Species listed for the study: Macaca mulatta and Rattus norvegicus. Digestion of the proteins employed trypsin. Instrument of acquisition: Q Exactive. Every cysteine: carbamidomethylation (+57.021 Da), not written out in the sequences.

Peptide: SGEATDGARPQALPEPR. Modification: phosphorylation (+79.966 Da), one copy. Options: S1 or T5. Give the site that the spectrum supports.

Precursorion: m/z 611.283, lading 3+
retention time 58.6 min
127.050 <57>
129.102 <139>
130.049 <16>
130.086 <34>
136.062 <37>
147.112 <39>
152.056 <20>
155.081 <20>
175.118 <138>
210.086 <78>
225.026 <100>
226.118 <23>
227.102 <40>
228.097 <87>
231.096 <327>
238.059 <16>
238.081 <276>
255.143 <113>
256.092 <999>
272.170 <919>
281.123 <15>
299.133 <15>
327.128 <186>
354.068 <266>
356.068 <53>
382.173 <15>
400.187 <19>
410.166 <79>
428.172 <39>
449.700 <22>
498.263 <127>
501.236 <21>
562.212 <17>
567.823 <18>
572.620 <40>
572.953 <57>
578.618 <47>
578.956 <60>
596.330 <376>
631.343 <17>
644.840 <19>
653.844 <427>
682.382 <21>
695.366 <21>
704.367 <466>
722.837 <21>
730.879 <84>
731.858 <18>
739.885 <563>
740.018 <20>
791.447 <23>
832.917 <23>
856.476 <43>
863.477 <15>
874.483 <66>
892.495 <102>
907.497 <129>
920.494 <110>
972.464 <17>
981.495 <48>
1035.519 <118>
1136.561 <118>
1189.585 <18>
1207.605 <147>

The site is S1: S(ph)GEATDGARPQALPEPR. Compatible with b3+ at 354.068, y13++ at 704.367 and y14++ at 739.885: S1. Not compatible: T5.

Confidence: 99%
Labelled peaks:
175.118: y1+
272.170: y2+
498.263: y4+
682.382: y6+
907.497: y8+
567.823: y10++
596.330: y11++
653.844: y12++
704.367: y13++
739.885: y14++
832.917: y16++
225.026: b2+
354.068: b3+
255.143: y2-NH3+
644.840: y12-H2O++
695.366: y13-H2O++
730.879: y14-H2O++
127.050: b2-H3PO4+
256.092: b3-H3PO4+
327.128: b4-H3PO4+
428.172: b5-H3PO4+
578.618: p-H3PO4+++
226.118: internal-PQ
227.102: internal-PE
578.956: p-H3PO4+++ 13C